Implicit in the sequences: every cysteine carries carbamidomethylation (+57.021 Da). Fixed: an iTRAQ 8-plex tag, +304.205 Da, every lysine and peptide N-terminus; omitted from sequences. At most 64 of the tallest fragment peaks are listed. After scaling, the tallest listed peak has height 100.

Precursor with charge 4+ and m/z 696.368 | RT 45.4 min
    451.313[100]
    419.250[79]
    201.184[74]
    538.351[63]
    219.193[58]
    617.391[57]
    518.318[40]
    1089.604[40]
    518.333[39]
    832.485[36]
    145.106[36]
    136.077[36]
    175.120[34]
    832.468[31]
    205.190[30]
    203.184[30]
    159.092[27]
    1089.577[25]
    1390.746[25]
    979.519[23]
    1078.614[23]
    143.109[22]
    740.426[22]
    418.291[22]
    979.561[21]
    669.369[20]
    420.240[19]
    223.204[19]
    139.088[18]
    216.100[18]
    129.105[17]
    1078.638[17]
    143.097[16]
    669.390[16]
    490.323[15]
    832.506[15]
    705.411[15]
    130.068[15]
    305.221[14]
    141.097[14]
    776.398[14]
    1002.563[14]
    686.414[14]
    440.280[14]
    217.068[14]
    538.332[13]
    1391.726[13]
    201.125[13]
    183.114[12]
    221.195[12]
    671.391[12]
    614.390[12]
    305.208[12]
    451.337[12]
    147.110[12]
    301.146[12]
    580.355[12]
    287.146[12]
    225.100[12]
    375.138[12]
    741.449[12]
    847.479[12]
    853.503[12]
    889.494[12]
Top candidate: NVVSQFVSSM[+15.9949]SASADVLAMSK (99%)
Modifications: oxidation on M10 | Formula: C105[13C]14H200N30[15N]2O39S2 | Bonds covered: 11 of 20 | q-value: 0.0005 | Protein match: Cytochrome b-c1 complex subunit Rieske, mitochondrial (UQCRFS1, A0ABI7W692) | Order taken from the database: S4-Q5, S8-V16
Fragment assignments:
451.313 → y1
419.250 → b1
538.351 → y2
617.391 → b3
518.318 → b2
832.485 → b5
1078.614 → b7
740.426 → y4
979.561 → b6
669.390 → y3
490.323 → a2
686.414 → b4-H2O
1391.726 → prec^2
853.503 → y5

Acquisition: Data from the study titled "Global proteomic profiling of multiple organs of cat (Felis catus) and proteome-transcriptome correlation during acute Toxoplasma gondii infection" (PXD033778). Derived from Felis catus. Experimental condition: time: 7 days post-infection. enzyme=trypsin. Mass spectrometer used: TripleTOF 5600.